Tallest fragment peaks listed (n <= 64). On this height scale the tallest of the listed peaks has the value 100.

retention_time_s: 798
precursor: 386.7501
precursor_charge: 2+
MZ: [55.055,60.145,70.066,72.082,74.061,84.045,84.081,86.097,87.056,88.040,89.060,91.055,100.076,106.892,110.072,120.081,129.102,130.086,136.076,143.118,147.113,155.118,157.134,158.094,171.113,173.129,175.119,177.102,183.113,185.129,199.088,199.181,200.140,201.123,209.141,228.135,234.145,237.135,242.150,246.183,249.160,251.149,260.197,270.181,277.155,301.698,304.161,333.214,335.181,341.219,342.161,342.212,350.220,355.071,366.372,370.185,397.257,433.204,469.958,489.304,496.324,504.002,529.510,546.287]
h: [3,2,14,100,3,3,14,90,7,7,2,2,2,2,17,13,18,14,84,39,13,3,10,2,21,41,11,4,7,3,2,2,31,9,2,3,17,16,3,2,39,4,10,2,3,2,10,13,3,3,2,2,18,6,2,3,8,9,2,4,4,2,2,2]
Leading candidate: VALGVVSK - confident, 98%
PTMs: none
Error: +0.3 ppm
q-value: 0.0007
Fragment annotation: immonium V (72.082), immonium K-NH3 (84.081), immonium L/I (86.097), y1-H2O (129.102), y1-NH3 (130.086), a2 (143.118), y1 (147.113), b2 (171.113), y2 (234.145), int. ALG (242.150), int. LGV (270.181), y6++ (301.698), y3 (333.214), b4 (341.219), y5 (489.304)

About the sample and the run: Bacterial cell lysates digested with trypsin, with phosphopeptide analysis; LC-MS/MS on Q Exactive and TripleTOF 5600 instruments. Conditions of this sample: organism: Helicobacter pylori. Protease used: trypsin.